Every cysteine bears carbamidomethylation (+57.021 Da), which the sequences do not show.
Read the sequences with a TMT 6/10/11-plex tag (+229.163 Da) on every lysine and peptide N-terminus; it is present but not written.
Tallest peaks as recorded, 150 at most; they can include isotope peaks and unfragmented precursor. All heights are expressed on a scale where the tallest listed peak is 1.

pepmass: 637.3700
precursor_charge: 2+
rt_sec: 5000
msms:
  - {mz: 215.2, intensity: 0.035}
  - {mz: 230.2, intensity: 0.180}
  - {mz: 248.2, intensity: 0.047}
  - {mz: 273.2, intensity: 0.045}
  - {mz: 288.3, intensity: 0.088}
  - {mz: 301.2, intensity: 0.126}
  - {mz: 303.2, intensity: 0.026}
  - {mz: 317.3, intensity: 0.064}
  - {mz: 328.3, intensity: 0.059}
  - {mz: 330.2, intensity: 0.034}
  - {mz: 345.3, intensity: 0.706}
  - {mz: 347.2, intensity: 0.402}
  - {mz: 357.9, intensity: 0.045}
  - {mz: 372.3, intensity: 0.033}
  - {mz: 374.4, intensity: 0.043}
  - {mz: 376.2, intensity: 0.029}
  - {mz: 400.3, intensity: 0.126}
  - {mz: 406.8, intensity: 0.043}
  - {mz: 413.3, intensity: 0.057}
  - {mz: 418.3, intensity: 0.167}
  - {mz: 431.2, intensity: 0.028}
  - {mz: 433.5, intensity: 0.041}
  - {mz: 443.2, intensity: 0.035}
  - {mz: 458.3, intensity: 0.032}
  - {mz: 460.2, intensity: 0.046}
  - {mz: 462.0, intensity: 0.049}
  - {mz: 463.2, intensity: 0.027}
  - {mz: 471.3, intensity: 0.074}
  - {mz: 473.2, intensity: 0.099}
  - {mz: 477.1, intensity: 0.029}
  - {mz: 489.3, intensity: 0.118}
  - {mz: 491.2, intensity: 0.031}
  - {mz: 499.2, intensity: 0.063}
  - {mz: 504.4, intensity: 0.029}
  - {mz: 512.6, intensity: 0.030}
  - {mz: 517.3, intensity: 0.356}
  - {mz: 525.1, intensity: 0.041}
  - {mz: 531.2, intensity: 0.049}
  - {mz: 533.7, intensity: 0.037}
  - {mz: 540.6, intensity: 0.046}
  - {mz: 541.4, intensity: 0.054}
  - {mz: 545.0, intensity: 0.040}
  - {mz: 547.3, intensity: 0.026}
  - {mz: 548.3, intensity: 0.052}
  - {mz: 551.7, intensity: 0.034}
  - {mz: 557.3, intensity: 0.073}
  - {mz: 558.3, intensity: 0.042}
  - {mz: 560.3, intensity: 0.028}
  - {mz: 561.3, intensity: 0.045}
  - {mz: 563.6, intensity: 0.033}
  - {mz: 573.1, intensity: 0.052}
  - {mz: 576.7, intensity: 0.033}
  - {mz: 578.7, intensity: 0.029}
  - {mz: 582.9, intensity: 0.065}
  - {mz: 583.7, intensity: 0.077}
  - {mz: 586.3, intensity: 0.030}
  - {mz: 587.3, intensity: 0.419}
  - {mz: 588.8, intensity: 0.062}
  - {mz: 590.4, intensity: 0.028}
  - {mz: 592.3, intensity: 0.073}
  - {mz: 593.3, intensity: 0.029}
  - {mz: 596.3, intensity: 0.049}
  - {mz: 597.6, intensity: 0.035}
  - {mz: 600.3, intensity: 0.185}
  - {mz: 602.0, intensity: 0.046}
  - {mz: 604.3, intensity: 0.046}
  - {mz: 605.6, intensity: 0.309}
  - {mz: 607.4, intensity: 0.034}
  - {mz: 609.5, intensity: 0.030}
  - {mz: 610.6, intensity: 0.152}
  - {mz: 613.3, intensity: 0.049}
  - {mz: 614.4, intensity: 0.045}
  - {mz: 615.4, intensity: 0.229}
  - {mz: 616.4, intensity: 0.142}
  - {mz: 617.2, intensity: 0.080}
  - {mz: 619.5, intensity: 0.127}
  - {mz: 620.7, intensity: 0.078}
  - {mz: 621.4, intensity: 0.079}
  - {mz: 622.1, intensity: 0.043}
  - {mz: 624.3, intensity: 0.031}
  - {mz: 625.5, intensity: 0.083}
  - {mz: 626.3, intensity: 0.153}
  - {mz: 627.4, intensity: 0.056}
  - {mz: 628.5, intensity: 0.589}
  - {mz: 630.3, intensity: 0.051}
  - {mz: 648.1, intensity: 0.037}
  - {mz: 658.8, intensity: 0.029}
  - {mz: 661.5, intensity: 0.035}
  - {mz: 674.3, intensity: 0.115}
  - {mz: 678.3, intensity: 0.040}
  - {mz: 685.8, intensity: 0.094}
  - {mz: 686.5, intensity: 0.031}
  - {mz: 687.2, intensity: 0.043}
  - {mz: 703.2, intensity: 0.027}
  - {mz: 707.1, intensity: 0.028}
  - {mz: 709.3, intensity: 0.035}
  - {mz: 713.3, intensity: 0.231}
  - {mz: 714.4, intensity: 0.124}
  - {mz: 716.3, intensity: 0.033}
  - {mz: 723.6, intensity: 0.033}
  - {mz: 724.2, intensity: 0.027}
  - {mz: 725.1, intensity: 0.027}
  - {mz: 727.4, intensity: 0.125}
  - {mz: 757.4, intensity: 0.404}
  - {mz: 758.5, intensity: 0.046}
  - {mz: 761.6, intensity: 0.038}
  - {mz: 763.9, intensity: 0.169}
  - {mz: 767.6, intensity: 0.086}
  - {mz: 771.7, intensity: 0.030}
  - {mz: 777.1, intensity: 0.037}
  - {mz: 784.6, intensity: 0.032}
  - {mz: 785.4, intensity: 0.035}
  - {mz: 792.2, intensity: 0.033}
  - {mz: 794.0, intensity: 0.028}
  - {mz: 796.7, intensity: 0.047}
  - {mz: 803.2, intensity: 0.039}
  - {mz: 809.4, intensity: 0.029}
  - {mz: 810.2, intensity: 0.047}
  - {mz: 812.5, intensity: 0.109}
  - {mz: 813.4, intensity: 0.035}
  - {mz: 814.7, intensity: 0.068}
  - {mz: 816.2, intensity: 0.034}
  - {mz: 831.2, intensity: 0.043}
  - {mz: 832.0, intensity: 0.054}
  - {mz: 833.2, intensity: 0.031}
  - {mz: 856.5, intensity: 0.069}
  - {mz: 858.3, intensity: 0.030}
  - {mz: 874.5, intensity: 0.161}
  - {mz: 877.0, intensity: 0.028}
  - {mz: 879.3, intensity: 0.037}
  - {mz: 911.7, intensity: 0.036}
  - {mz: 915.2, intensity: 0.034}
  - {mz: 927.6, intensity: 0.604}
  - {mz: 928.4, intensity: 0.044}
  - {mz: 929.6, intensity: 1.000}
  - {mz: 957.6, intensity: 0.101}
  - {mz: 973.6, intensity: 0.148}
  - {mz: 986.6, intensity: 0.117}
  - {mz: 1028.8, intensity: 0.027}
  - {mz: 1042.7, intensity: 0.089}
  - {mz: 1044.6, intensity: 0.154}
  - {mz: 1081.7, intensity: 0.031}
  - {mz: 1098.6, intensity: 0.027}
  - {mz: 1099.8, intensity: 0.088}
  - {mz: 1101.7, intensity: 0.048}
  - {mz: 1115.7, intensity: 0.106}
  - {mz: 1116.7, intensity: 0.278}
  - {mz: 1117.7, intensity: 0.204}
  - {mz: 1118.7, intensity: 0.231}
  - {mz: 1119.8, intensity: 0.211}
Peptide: STVPLSDLGR (99%)
Mods: only the fixed ones
Chemical formula: C52[13C]4H97N14[15N]O18
Error: +1.1 ppm
Share of listed intensity explained: 29%
Backbone bonds with an ion: 8 of 9
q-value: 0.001
Observed mass: 1272.725 Da
Residues whose order the peaks leave open: P4-L5
Peak assignments: 929.6 = b7 | 345.3 = y3 | 628.5 = parent-H2O++ | 757.4 = y7 | 517.3 = b3 | 418.3 = b2 | 400.3 = b2-H2O | 727.4 = b5 | 489.3 = a3 | 957.6 = y9 | 1042.7 = b8 | 1099.8 = b9 | 317.3 = b1 | 328.3 = y3-NH3 | 460.2 = y4 | 758.5 = y7 M+1 | 215.2 = y2-NH3 | 547.3 = y5

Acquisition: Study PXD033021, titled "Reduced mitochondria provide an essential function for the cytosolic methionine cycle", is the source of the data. The specimen is from Paratrimastix pyriformis. Recorded for this sample: material: cells; tmt channels: differential centrifugation subcellular fractions (LOPIT). Digestion enzyme: trypsin. The instrument in this experiment was Orbitrap Fusion; ions were fragmented by CID. Fragment m/z values are accurate only to about 0.5.